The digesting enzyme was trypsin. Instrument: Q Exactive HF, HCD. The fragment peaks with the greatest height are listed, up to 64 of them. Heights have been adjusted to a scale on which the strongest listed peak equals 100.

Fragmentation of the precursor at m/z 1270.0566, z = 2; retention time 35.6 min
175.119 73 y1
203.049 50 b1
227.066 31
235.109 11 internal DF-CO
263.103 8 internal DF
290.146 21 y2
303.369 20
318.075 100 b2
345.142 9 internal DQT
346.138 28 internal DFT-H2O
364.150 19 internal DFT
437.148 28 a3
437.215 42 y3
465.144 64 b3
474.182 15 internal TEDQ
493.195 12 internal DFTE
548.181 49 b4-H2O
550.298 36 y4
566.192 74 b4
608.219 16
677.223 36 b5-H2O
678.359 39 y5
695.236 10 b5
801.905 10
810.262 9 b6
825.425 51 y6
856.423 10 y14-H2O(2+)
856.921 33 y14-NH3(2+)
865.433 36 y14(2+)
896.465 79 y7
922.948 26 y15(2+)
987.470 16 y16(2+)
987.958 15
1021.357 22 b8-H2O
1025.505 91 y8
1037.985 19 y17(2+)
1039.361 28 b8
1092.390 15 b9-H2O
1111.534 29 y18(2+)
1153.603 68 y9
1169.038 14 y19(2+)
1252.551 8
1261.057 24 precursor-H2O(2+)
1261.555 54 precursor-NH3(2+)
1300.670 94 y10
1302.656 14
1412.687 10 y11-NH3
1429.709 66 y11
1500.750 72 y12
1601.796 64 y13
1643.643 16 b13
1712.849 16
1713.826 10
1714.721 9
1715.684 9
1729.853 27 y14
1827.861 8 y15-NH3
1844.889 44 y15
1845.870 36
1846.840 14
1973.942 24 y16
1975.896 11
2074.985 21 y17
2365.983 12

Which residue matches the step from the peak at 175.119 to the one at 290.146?
Taking the difference yields 115.027, in agreement with aspartate (D), residue mass 115.027.

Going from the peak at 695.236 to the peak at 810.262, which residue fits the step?
The peaks are 115.026 apart, matching aspartate (D) with residue mass 115.027.

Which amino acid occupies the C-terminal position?
R = arginine.

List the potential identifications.
[Acetyl]-C[Carbamidomethyl]DFTEDQTAEFKEAFQLFDR (firm, 99%)

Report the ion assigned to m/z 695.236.
That peak, m/z 695.236, is b5: the first 5 residues (CDFTE), charge 1+.

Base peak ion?
The ion observed at m/z 318.075 is b2. It represents the first 2 residues (CD), charge 1+.